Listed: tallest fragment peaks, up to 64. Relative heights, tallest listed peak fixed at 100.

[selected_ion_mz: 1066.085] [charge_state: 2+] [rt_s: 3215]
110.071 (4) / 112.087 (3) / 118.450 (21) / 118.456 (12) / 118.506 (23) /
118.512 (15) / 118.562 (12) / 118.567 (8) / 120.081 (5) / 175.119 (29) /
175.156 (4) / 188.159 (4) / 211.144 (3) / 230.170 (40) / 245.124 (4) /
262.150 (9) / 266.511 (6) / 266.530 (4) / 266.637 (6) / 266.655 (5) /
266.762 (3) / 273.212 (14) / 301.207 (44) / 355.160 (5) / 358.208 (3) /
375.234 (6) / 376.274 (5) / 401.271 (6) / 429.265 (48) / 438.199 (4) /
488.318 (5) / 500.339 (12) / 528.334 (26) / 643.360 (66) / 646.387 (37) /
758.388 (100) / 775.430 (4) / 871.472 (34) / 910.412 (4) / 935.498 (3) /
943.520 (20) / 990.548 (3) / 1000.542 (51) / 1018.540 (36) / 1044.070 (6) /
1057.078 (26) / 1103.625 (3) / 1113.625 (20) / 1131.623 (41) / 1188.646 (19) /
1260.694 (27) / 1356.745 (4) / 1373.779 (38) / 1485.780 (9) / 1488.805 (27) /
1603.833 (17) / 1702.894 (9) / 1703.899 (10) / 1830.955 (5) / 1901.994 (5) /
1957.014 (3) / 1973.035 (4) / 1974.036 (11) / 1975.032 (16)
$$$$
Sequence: [TMT6plex]-AQVDDIFLGPAEGTLLSR
Est. probability: 99%
Modified residues: a TMT 6/10/11-plex tag on the N-terminus | Share of listed intensity explained: 82% | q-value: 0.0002 | Observed mass: 2130.155 Da
Peak assignments: 758.39 [b5]; 643.36 [b4]; 1000.54 [y10]; 429.27 [b2]; 301.21 [b1]; 1131.62 [b8]; 230.17 [cleaved tag]; 1373.78 [y13]; 646.39 [y6]; 1018.54 [b7]; 871.47 [b6]; 175.12 [y1]; 1260.69 [y12]; 1488.81 [y14]; 528.33 [b3]; 1057.08 [p-H2O++]; 1113.63 [y11]; 943.52 [y9]; 1188.65 [b9]; 1603.83 [y15]; 273.21 [a1]; 500.34 [a3]; 1703.90 [y16 13C]; 262.15 [y2]; 1485.78 [b12]; 1702.89 [y16]; 401.27 [a2]; 375.23 [y3]; 120.08 [imm. F]; 1830.96 [y17]; 488.32 [y4]; 355.16 [int(GPAE)]; 245.12 [y2-NH3]; 775.43 [y7]; 1356.75 [b11]; 1103.63 [a8]; 112.09 [imm. R-NH3]; 990.55 [a7]; 358.21 [y3-NH3]

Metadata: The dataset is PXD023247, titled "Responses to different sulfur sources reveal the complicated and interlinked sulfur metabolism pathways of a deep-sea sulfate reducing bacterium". The sample derives from Oceanidesulfovibrio marinus. Sample details: run type: fraction series; strain: CS1; material: cells. Digest: trypsin. Instrument: Q Exactive Plus (fragmentation by HCD).